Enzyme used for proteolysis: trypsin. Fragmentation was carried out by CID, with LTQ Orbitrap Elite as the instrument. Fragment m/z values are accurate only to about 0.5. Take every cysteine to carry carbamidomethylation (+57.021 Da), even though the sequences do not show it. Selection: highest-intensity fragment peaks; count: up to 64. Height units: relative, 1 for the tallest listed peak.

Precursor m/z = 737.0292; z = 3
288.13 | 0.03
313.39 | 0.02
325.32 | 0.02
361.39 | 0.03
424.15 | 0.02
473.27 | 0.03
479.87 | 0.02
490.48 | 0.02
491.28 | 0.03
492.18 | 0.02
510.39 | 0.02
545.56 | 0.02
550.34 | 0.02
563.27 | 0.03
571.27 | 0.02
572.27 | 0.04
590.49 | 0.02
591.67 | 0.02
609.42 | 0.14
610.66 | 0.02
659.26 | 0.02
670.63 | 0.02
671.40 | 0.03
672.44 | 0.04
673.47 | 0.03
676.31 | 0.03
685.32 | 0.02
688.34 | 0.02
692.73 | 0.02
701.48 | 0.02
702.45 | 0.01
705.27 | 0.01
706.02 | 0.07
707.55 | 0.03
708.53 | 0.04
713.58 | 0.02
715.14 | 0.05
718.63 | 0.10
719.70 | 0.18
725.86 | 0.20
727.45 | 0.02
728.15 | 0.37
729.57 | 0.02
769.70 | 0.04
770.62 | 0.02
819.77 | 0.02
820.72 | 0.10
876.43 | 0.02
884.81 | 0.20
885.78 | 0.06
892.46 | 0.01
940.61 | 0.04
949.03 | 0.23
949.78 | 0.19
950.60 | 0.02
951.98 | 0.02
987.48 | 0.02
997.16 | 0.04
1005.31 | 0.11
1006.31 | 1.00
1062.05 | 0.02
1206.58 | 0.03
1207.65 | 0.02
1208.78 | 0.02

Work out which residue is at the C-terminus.
Arginine, R.

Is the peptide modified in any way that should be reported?
No, none to report.

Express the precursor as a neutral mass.
2208.066 Da, found by subtracting 1.00728 from the m/z and multiplying the difference by 3.

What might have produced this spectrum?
{"AQLEETTSEFDREKLQER": 0.99}

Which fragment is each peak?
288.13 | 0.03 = unknown
313.39 | 0.02 = unknown
325.32 | 0.02 = unknown
361.39 | 0.03 = unknown
424.15 | 0.02 = b4-H2O
473.27 | 0.03 = unknown
479.87 | 0.02 = unknown
490.48 | 0.02 = unknown
491.28 | 0.03 = unknown
492.18 | 0.02 = unknown
510.39 | 0.02 = unknown
545.56 | 0.02 = unknown
550.34 | 0.02 = unknown
563.27 | 0.03 = unknown
571.27 | 0.02 = unknown
572.27 | 0.04 = unknown
590.49 | 0.02 = unknown
591.67 | 0.02 = unknown
609.42 | 0.14 = unknown
610.66 | 0.02 = unknown
659.26 | 0.02 = unknown
670.63 | 0.02 = unknown
671.40 | 0.03 = unknown
672.44 | 0.04 = b6
673.47 | 0.03 = unknown
676.31 | 0.03 = unknown
685.32 | 0.02 = unknown
688.34 | 0.02 = unknown
692.73 | 0.02 = unknown
701.48 | 0.02 = unknown
702.45 | 0.01 = unknown
705.27 | 0.01 = unknown
706.02 | 0.07 = unknown
707.55 | 0.03 = unknown
708.53 | 0.04 = unknown
713.58 | 0.02 = unknown
715.14 | 0.05 = unknown
718.63 | 0.10 = y11++
719.70 | 0.18 = unknown
725.86 | 0.20 = unknown
727.45 | 0.02 = unknown
728.15 | 0.37 = unknown
729.57 | 0.02 = unknown
769.70 | 0.04 = y12++
770.62 | 0.02 = unknown
819.77 | 0.02 = unknown
820.72 | 0.10 = unknown
876.43 | 0.02 = unknown
884.81 | 0.20 = y14++
885.78 | 0.06 = unknown
892.46 | 0.01 = unknown
940.61 | 0.04 = unknown
949.03 | 0.23 = y15++
949.78 | 0.19 = unknown
950.60 | 0.02 = unknown
951.98 | 0.02 = unknown
987.48 | 0.02 = unknown
997.16 | 0.04 = unknown
1005.31 | 0.11 = y16++
1006.31 | 1.00 = unknown
1062.05 | 0.02 = unknown
1206.58 | 0.03 = unknown
1207.65 | 0.02 = unknown
1208.78 | 0.02 = unknown

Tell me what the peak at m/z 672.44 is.
Identity of m/z 672.44: b6 - the first 6 residues (AQLEET), charge 1+.

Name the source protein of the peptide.
Chaperonin GroEL (groEL, A0A7V9ZA54), residues 349 to 366.